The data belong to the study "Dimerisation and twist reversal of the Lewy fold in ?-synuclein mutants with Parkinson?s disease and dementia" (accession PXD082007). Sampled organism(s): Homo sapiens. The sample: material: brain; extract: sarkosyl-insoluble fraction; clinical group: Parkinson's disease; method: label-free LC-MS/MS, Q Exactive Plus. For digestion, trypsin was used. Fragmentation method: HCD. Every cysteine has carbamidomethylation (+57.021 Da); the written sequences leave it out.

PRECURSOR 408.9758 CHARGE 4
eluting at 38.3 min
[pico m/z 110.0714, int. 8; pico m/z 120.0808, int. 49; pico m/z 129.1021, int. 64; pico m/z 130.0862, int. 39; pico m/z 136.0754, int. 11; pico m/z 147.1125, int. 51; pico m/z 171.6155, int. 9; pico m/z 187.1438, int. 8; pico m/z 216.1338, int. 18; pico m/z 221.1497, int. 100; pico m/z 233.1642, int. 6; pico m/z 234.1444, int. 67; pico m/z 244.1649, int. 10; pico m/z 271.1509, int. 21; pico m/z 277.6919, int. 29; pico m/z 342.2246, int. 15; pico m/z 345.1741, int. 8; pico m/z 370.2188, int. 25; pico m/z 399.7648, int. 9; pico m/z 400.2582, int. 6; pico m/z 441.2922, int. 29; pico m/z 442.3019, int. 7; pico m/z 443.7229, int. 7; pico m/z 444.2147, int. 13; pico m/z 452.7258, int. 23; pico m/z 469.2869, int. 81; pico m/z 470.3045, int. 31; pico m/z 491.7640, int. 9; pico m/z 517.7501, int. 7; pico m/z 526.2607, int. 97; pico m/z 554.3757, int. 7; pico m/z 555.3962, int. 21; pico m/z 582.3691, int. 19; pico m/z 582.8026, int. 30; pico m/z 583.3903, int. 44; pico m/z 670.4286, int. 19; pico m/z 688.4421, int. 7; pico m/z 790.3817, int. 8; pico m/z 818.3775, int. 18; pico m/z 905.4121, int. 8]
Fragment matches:
147.1125 y1
234.1444 y2
452.7258 y7^2
526.2607 y8^2
582.8026 y9^2
271.1509 b3
370.2188 b4
469.2869 b5
582.3691 b6
129.1021 y1-18
130.0862 y1-17
216.1338 y2-18
345.1741 y3-18
443.7229 y7-18^2
444.2147 y7-17^2
517.7501 y8-17^2
342.2246 a4
441.2922 a5
554.3757 a6
120.0808 imm(F)
Potential peptides:
1. GGRVVIFQREQESK (99%)
Modified residues: none
Elemental formula: C70H117N23O22
Calculated monoisotopic mass: 1631.8744 Da
Backbone bonds with an ion: 7 of 13
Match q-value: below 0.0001
Taxon: Homo sapiens